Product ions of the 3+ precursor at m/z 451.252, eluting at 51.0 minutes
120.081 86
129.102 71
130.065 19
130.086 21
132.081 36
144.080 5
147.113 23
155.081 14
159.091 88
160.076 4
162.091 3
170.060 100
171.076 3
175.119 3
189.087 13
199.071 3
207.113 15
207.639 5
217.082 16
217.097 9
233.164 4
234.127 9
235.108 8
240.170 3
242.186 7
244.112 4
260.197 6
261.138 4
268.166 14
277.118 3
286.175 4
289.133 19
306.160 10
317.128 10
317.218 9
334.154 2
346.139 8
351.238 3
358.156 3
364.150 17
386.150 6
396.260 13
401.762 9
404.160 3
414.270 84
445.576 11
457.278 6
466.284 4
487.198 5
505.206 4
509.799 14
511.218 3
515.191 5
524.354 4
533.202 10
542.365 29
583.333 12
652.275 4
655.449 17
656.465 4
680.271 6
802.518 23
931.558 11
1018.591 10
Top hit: WFSEFLKPGLK (secure, 99%)
Bond coverage: 10 of 10; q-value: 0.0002
Peak labels:
120.081: imm F
129.102: y1-18
130.086: y1-17
147.113: y1
155.081: int(PG)
159.091: imm W
189.087: int(SE-28)
199.071: int(SE-18)
207.113: int(FS-28)
207.639: y4^2
217.082: int(SE)
217.097: int(FS-18)
235.108: int(FS)
242.186: y2-18
260.197: y2
268.166: int(PGL)
277.118: int(EF)
306.160: a2
317.218: y3
334.154: b2
346.139: int(FSE-18)
364.150: int(FSE)
396.260: y4-18
401.762: y7^2
414.270: y4
445.576: prec-17^3
457.278: y8-18^2
466.284: y8^2
509.799: y9^2
511.218: int(FSEF)
542.365: y5
583.333: y10^2
655.449: y6
802.518: y7
931.558: y8
1018.591: y9

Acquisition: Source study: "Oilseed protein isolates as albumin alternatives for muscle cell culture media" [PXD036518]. The sample: organism: Brassica napus; material: rapeseed protein isolate; extract: alkaline extraction, acid precipitation, soluble at pH 7.2, ultrafiltration 3 kDa. Digest: trypsin. Measured on Orbitrap Exploris 480 (HCD).